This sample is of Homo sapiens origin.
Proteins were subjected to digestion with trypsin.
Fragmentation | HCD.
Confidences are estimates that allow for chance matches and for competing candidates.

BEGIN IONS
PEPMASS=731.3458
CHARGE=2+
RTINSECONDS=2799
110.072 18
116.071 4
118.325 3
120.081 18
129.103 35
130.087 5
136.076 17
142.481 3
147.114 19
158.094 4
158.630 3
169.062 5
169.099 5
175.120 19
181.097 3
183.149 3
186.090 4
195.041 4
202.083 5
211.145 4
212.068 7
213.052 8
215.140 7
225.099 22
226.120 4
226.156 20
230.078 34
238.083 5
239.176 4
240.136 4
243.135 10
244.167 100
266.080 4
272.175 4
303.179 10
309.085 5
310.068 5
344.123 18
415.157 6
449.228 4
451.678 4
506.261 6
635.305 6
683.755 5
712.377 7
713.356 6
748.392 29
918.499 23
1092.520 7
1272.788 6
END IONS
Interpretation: NDNAEGIIEFDPK
Conf.: 99%
Runners-up: none
Calculated mass: 1460.6783 Da; Intensity explained: 65%; Protein: Adhesion G-protein coupled receptor V1 (ADGRV1, Q8WXG9); Protein positions: 4393-4405; Observed mass: 1460.677 Da
Annotation: y1 at 147.114, y2 at 244.167, y4 at 506.261, y5 at 635.305, y6 at 748.392, y8 at 918.499, b2 at 230.078, b3 at 344.123, b4 at 415.157, y1-H2O at 129.103, y1-NH3 at 130.087, y2-H2O at 226.156, b2-H2O at 212.068, b2-NH3 at 213.052, a2 at 202.083, NA-CO internal at 158.094, NA internal at 186.090, IE-CO internal at 215.140, IE internal at 243.135, imm F at 120.081